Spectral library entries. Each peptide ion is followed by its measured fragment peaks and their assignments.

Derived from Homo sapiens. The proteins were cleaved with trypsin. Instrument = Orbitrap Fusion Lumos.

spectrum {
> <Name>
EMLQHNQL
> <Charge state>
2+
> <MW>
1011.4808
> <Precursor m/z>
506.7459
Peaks
101.0703|18 Imm-Q
102.0543|15 a1
110.0706|34 Imm-H
129.1015|30
130.0856|16
132.1013|26 y1
147.1121|37
167.0809|100
173.0916|17
185.0916|68
197.1283|13
201.0865|15
215.0845|32
233.0953|96 a2
242.1502|25 y2-H2O
243.0797|28 b2-H2O
243.1343|16 y2-NH3
247.1433|15
249.0981|13
252.1091|33
255.6432|15
260.1970|39
261.0905|34 b2
266.1248|14
321.1662|12
339.1721|17
356.1652|18 b3-H2O
357.1765|14 y3-NH3
363.1423|19
367.1747|17
368.1918|16 y6-NH3 2+
379.2098|19 internal LQH
380.1692|34 internal QHN
387.2077|11
392.2324|55
420.2281|13
432.1974|14 b7-H2O 2+
442.7561|12
471.2675|11
480.2560|15
491.2024|17
493.2546|24 y4-H2O
494.2405|32 y4-NH3
497.7809|20
511.2661|49 y4
533.3154|30
593.3338|12
604.2871|25
605.2749|34
611.2980|12
621.3090|53
622.3013|51 y5-NH3
639.3223|21 y5
646.4002|38
735.3461|53
736.3388|21
752.3982|52 y6
753.3719|42
783.4556|16
811.3805|27
846.3628|11
847.3584|12
863.3896|21 b7-H2O
864.3865|22 b7-H2O 13C
}
Confidence: 98%

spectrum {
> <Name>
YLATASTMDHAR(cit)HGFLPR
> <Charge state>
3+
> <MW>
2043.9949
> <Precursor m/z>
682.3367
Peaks
173.0920|4 internal AT
175.1182|9 y1
178.2200|5
209.1046|3 internal HA
226.1183|5 internal ATA-H2O
244.1304|3 internal ATA
244.1646|8
249.1595|100 a2
251.1018|5
255.1457|5 y2-NH3
256.1640|6
272.1719|17 y2
277.1544|44 b2
294.1797|5
303.1717|3
326.1700|6
339.2033|3
348.1889|6 b3
382.2562|3
385.2549|6 y3
431.2263|3 b4-H2O
546.3013|5 y9 2+
589.3449|24 y5
643.2506|6
664.3392|3
670.3178|4
673.3018|4
673.7916|5
719.8552|6 y12 2+
726.4050|71 y6
741.8631|9
754.8578|10 y13-NH3 2+
757.3342|7
763.3711|15 y13 2+
777.3860|13
790.3715|5 y14-NH3 2+
798.8917|11 y14 2+
815.3318|7
818.9015|4
827.9094|13
828.3972|13
832.3900|4
840.4918|5
840.9005|9 y15-NH3 2+
849.4102|9 y15 2+
854.4147|9
854.9239|10
863.4245|20
875.9244|5 y16-H2O 2+
876.4181|23 y16-NH3 2+
883.4982|7 y7
884.9284|29 y16 2+
886.4132|5
911.5143|5
929.4073|6
941.4767|5 y17 2+
954.5262|10 y8
1000.4518|18
1048.5922|4
1075.5702|3
1091.5835|7 y9
1100.5292|7
1163.5999|4
1206.6117|4 y10
}
Confidence: 90%